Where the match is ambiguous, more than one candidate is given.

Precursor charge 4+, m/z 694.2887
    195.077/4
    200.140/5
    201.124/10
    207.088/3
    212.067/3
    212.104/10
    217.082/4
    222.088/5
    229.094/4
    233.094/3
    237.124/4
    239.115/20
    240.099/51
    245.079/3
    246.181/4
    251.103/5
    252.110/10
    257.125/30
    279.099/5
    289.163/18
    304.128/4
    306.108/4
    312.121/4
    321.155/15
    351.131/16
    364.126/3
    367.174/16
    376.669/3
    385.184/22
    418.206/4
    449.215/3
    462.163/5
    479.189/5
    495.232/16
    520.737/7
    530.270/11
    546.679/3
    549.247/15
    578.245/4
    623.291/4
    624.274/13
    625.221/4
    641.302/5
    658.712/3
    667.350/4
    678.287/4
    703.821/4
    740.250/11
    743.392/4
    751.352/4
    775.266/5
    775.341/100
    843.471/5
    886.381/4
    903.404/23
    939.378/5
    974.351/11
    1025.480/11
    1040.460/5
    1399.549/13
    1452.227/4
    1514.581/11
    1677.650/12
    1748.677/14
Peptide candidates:
1. QQQQQQQEAYDDEDHQPEMEGGR | confident
Modifications: none; Calculated monoisotopic mass: 2773.1270 Da; Mass error: -0.5 ppm; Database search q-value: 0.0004; Protein match: HSP40, subfamily A (PF3D7_1437900, Q8IL88); Protein positions: 396-418; Taxon: Plasmodium falciparum; Stretches of unproven order: D12-E13, G21-R23
Assigned peaks:
- 217.082: internal-DE-CO
- 239.115: b(2)-H2O
- 240.099: b(2)-NH3
- 245.079: internal-DE
- 251.103: internal-YD-CO
- 257.125: b(2)
- 279.099: internal-YD
- 289.163: y(3)
- 367.174: b(3)-H2O
- 385.184: b(3)
- 418.206: y(4)
- 495.232: b(4)-H2O
- 520.737: y(9)++
- 549.247: y(5)
- 578.245: y(10)++
- 623.291: b(5)-H2O
- 624.274: b(5)-NH3
- 641.302: b(5)
- 678.287: y(6)
- 751.352: b(6)-H2O
- 775.341: y(7)
- 886.381: y(8)-NH3
- 903.404: y(8)
- 939.378: y(16)++
- 1040.460: y(9)
- 1399.549: y(12)
- 1514.581: y(13)
- 1677.650: y(14)
- 1748.677: y(15)

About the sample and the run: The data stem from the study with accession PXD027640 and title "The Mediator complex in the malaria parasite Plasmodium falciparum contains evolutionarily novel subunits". Derived from Plasmodium falciparum 3D7. The sample: strain: 3D7; genotype: PfMed31 HA-tagged; treatment: bait: PfMed31-HA. The protein sample was treated with trypsin for digestion. The mass spectrometer used for acquisition was Q Exactive.